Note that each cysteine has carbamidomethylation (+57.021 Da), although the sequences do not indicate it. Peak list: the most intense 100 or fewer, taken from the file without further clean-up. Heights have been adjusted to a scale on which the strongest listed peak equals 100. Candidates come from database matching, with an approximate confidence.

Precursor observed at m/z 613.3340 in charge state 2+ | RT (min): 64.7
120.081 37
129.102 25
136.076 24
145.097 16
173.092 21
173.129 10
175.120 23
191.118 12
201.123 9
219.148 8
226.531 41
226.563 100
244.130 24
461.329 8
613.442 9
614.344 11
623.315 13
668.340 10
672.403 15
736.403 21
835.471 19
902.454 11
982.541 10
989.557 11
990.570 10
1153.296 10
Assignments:
ion	m/z
y1 +R	175.120
y5	623.315
y6 +L	736.403
y7 +V	835.471
y8 +F	982.541
b2 +TA	173.092
b3 +A	244.130
y6-CH4SO	672.403
a2	145.097
imm F	120.081
Interpretation: TAAFVLTM[Oxidation]LSR
Match confidence: confident, 99%
PTMs: oxidation on M8 | Intensity explained: 39% | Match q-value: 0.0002 | Observed mass: 1224.653 Da

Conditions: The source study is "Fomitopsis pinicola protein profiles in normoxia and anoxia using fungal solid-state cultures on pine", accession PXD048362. Biological source: Fomitopsis pinicola. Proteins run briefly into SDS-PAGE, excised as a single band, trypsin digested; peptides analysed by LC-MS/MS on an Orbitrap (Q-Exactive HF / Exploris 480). The digestion used trypsin. Tandem mass spectra were obtained on Orbitrap Exploris 480.